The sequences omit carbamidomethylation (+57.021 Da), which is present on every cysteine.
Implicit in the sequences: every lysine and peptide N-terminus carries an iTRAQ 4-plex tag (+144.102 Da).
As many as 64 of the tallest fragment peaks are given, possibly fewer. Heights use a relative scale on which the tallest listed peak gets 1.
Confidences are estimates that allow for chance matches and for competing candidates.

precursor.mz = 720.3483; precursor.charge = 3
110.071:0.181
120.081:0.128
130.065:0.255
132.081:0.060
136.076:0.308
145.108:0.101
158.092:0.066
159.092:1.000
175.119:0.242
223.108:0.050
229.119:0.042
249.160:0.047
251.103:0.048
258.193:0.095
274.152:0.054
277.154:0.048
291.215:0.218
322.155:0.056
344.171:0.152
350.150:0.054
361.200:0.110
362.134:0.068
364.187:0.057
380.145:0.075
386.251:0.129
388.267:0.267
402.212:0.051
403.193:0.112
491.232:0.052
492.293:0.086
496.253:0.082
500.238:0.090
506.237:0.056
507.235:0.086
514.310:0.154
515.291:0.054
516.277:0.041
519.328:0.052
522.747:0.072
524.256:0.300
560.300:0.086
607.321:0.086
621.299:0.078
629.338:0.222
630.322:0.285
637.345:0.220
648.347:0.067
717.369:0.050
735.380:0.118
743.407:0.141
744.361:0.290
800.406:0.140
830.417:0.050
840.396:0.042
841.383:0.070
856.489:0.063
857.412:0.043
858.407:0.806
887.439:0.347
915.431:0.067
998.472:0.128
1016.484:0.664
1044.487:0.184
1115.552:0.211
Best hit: LQQDDNWVESYLYWR (prob. 0.99)
Mods: only the fixed ones
Formula: C97[13C]3H139N24[15N]O29
Source protein: Motile sperm domain-containing protein 2 (Mospd2, Q9CWP6)
Residues: 40-54
Taxon: Mus musculus
Fragment ions: 136.076 [imm. Y] | 145.108 [whole tag] | 158.092 [y1-NH3] | 159.092 [imm. W] | 175.119 [y1] | 223.108 [internal SY-CO] | 229.119 [internal VE] | 249.160 [internal YL-CO] | 251.103 [internal SY] | 258.193 [b1] | 277.154 [internal YL] | 322.155 [internal YW-CO] | 344.171 [y2-NH3] | 350.150 [internal YW] | 361.200 [y2] | 362.134 [internal ESY-H2O] | 364.187 [internal SYL] | 380.145 [internal ESY] | 386.251 [b2] | 507.235 [y3-NH3] | 514.310 [b3] | 524.256 [y3] | 629.338 [b4] | 637.345 [y4] | 744.361 [b5] | 800.406 [y5] | 830.417 [a6] | 840.396 [b6-H2O] | 841.383 [b6-NH3] | 858.407 [b6] | 887.439 [y6] | 998.472 [y7-H2O] | 1016.484 [y7] | 1044.487 [b7] | 1115.552 [y8]

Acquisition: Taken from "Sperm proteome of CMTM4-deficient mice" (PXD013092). This sample is of Mus musculus origin. Sample conditions: material: sperm; itraq mix: Cmtm4 knockout and wild type. Digestion enzyme: trypsin. MS instrument: Q Exactive.